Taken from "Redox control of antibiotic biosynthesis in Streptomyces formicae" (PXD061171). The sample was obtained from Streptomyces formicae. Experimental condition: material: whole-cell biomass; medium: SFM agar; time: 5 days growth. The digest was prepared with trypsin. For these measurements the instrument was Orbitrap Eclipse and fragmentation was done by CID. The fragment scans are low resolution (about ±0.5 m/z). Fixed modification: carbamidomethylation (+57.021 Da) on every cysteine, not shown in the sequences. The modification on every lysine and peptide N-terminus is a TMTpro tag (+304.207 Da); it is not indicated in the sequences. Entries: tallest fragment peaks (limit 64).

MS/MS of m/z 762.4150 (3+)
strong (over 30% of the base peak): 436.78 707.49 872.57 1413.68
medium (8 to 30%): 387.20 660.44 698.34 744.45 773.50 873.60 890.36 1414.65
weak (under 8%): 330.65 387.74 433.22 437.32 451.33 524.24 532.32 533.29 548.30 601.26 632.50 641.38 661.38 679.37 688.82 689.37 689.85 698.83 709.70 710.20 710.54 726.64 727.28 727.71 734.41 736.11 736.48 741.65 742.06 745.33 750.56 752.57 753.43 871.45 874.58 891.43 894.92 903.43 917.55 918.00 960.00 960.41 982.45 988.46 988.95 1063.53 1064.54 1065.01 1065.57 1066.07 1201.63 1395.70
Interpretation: AGVQLVPDPTIPTEETGTR
Certainty: probable, 90%
Modified residues: only the fixed ones
Theoretical neutral mass: 2284.2235 Da
Explained intensity: 63%
Bond coverage: 7 of 18
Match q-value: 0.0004
Observed mass: 2284.223 Da
Residues the ladder does not order: A1-G2, P7-D8, P9-I11, P12-R19
Fragment ions: b5++ (387.20); b2 (433.22); b6++ (436.78); b3 (532.32); y11++ (601.26); b4 (660.44); b4 iso1 (661.38); b11++ or y13-H2O++ (698.34); y13++ (707.49); b5 (773.50); b6 (872.57); b6 iso1 (873.60); y8 (890.36); y8 iso1 (891.43); y11 (1201.63); y13 (1413.68); y13 iso1 (1414.65)